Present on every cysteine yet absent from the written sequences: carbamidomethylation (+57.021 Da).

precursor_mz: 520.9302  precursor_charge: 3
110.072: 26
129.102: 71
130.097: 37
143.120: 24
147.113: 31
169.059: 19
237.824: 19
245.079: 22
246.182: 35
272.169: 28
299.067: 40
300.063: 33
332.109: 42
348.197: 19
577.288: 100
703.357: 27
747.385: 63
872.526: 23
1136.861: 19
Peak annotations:
129.102  y1-H2O
147.113  y1
246.182  y2
332.109  internal SDE
577.288  y5
747.385  y7
Assignment: KIEEEGQGISDEVK, 90%
Chemical formula: C65H109N17O27
Matched intensity: 50%
Cleavages seen: 4 of 13
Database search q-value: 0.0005
Protein: RNA-binding protein KhpB (kphB, A0A0H2ZPS7)
Position in protein: 101-114
Protein's organism: Streptococcus pneumoniae
Neutral mass: 1559.769 Da
Residues whose order the peaks leave open: K1-Q7, G8-I9, S10-E12

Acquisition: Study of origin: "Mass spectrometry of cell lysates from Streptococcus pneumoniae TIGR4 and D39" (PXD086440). Species listed for the study: Streptococcus pneumoniae TIGR4 and Streptococcus pneumoniae D39. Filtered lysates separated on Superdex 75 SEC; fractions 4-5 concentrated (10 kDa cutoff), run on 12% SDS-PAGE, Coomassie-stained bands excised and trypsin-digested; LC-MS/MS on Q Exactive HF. Digestion enzyme: trypsin. Instrument for these spectra: Q Exactive HF.